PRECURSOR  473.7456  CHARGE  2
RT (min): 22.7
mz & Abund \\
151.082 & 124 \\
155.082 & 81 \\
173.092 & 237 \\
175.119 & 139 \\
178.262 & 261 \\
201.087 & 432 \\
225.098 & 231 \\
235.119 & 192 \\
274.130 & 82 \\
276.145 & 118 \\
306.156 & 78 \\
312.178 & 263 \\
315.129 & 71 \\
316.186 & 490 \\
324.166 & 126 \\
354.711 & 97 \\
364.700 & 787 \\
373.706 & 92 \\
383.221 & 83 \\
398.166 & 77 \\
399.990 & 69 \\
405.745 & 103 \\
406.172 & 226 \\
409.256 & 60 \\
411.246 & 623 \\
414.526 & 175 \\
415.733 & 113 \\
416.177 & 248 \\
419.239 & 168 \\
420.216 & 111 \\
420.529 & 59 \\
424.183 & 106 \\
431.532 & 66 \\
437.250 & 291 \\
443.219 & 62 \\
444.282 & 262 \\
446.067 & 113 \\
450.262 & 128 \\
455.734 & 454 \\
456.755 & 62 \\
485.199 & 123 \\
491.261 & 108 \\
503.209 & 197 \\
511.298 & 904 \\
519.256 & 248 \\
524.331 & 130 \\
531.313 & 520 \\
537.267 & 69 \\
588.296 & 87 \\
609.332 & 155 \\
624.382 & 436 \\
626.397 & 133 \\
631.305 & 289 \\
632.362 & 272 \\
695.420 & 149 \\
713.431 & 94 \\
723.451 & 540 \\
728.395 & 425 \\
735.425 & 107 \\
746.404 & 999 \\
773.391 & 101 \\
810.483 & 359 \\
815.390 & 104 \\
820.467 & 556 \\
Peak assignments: 316.19 -> y3+, 444.28 -> y4+, 531.31 -> y5+, 632.36 -> y6+, 746.40 -> y7+, 373.71 -> y7++, 201.09 -> b2+, 315.13 -> b3+, 416.18 -> b4+, 503.21 -> b5+, 631.31 -> b6+, 815.39 -> b8+, 728.40 -> y7-H2O+, 364.70 -> y7-H2O++, 398.17 -> b4-H2O+, 485.20 -> b5-H2O+, 173.09 -> a2+
Leading candidate: AENTSKPSL
Posterior probability: 99%
Could also be: n/a
Theoretical neutral mass: 945.4767 Da
Share of listed intensity explained: 38%
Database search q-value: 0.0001
Source protein: T-complex protein 11-like protein 2 (TCP11L2, Q8N4U5)
Residues: 287-295
Taxon: Homo sapiens
Further peaks fit a co-eluting peptide: HSVIPPAAR, charge 2, m/z 474.27; its peaks: 175.12 -> y1+, 225.10 -> b2+, 324.17 -> b3+, 437.25 -> b4+, 511.30 -> y5+, 624.38 -> y6+, 723.45 -> y7+, 810.48 -> y8+

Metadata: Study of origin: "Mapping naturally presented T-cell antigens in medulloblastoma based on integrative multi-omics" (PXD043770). The sample comes from Homo sapiens. Recorded for this sample: material: brain tumor tissue; clinical group: medulloblastoma; extract: HLA class I immunoprecipitation (W6/32). The peptides under study were measured in the absence of a protease digestion step. Peptides were fragmented with CID and the spectra were recorded on Orbitrap Fusion Lumos.